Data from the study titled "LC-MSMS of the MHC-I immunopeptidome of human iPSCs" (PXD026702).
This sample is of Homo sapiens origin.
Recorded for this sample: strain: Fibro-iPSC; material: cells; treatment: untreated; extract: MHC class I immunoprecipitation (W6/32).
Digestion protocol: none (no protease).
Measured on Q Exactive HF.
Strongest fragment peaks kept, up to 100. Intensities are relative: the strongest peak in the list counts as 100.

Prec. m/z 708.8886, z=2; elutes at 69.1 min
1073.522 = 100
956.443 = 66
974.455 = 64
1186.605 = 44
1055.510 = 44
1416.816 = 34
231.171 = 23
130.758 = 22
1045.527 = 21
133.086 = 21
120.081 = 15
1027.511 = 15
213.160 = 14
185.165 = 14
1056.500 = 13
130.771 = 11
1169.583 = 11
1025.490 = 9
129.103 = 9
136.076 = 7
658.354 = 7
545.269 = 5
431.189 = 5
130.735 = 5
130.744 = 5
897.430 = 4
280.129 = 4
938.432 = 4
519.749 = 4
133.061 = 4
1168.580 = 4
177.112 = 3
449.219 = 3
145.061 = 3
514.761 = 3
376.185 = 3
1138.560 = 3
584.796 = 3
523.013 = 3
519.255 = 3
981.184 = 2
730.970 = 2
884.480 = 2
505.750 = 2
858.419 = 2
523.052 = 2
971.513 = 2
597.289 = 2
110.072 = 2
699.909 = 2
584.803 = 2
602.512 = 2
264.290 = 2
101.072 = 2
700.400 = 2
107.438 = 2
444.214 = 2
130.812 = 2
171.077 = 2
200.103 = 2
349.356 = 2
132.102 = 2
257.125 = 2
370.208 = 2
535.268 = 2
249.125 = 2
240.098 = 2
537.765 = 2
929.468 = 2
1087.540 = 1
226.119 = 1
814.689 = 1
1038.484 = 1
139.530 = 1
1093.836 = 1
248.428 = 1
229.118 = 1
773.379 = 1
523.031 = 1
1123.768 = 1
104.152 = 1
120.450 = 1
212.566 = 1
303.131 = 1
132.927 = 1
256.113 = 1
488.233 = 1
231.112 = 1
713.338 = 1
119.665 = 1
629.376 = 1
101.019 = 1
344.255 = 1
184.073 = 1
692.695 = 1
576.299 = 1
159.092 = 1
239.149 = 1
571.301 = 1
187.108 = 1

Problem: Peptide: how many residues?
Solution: 15 amino acid residues.

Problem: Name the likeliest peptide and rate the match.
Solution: SGASGGKIDNSVLVL [confident]

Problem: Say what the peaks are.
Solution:
132.102 y_1
231.171 y_2
344.255 y_3
145.061 b_2
303.131 b_4
545.269 b_7
658.354 b_8
773.379 b_9
444.214 b_10++
974.455 b_11
1073.522 b_12
1186.605 b_13
213.160 y_2-H2O
956.443 b_11-H2O
1055.510 b_12-H2O
1056.500 b_12-NH3
1169.583 b_13-NH3
584.803 b_13-H2O++
1045.527 a_12
187.108 int(SV)
229.118 int(ID)

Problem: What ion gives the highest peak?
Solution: What appears at m/z 1073.522 is b_12, namely the first 12 residues (SGASGGKIDNSV), charge 1+.